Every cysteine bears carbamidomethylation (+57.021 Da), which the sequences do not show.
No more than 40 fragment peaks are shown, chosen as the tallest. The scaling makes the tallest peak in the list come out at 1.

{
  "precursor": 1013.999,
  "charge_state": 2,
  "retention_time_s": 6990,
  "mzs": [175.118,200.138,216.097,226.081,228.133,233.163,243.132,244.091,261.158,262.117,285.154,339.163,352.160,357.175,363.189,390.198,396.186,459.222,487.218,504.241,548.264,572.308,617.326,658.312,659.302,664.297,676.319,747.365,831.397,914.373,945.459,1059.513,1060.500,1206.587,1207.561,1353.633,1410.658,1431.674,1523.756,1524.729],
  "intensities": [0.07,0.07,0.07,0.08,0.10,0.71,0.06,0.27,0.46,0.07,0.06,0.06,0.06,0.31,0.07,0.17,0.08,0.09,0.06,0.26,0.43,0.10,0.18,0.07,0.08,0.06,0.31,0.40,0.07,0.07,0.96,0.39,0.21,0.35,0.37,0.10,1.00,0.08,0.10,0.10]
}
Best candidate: FIENIGFFNPTAQGQSEK, probability 99%
Modifications: none; Molecular formula: C92H135N23O29; Calculated mass: 2025.9796 Da; Matched intensity: 85%; Backbone bonds with an ion: 12 of 17; Observed mass: 2025.983 Da
Labelled peaks:
200.138	internal NI-CO
216.097	internal QS
226.081	internal EN-H2O
228.133	internal NI
233.163	a2
243.132	internal IE
244.091	internal EN
261.158	b2
262.117	internal FN
285.154	internal NIG
339.163	internal IEN-H2O
357.175	internal IEN
363.189	y3
390.198	b3
487.218	b4-NH3
504.241	b4
548.264	y5
617.326	b5
658.312	y6-H2O
659.302	y6-NH3
676.319	y6
747.365	y7
831.397	y8-NH3
945.459	y9
1059.513	y10
1206.587	y11
1353.633	y12
1410.658	y13
1523.756	y14

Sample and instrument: Proteins were proteolysed with trypsin. For these measurements the instrument was Q Exactive.